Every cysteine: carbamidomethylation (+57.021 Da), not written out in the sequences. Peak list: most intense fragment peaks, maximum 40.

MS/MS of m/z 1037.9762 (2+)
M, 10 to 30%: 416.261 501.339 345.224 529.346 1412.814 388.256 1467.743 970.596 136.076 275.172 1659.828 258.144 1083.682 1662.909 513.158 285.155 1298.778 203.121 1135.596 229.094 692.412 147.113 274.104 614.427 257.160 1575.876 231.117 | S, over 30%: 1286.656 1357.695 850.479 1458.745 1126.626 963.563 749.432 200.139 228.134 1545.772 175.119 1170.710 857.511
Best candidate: GDENNSTACYLTGYLAGLR
ID confidence: 0.99
Also possible: -
Molecular formula: C87H135N25O32S
Theoretical neutral mass: 2073.9426 Da
Precursor error: -2.3 ppm
Matched intensity: 63%
Observed mass: 2073.938 Da
Marked peaks: 136.08 = imm(Y), 175.12 = y1, 229.09 = int(NN), 274.10 = a3, 345.22 = y3, 416.26 = y4, 513.16 = b5-NH3, 529.35 = y5, 692.41 = y6, 749.43 = y7, 850.48 = y8, 963.56 = y9, 1126.63 = y10, 1286.66 = y11, 1357.70 = y12, 1458.75 = y13, 1545.77 = y14, 1659.83 = y15

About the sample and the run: Proteins were digested with trypsin. MS2 spectra: HCD, acquired on Orbitrap Exploris 480.